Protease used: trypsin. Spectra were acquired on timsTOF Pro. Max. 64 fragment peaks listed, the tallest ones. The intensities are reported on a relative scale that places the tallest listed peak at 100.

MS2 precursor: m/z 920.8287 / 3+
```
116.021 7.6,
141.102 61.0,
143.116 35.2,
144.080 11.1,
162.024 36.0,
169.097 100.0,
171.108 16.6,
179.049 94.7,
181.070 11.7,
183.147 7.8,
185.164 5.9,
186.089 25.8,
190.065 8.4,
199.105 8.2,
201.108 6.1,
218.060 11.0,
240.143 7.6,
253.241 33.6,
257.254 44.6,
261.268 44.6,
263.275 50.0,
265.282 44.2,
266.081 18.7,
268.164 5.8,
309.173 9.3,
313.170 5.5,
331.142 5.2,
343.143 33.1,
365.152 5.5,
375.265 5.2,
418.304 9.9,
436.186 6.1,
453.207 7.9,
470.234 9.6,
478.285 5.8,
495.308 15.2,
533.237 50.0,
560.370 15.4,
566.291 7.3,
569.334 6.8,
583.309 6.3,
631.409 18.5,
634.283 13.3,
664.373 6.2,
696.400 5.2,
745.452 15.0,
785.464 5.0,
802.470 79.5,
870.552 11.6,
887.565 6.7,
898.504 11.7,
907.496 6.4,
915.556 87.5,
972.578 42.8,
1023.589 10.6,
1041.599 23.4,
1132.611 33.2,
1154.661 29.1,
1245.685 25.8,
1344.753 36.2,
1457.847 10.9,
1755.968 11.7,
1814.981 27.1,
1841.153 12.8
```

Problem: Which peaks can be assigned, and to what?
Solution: y(1) = 179.049, y(2) = 266.081, y(3) = 365.152, y(4) = 436.186, y(5) = 533.237, y(6) = 634.283, b(1) = 418.304, b(3) = 560.370, b(4) = 631.409, b(5) = 745.452, b(6) = 802.470, b(7) = 915.556, b(8) = 972.578, b(9) = 1132.611, b(10) = 1245.685, b(11) = 1344.753, b(12) = 1457.847, a(7) = 887.565, PAV internal = 268.164, IGC[+57.0215] internal = 331.142

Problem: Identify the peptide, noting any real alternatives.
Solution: [+304.2071]-IAAANGIGC[+57.0215]LVIGQNGILSTPAVSC[+57.0215]
Confidence: secure, 99%
Also possible: n/a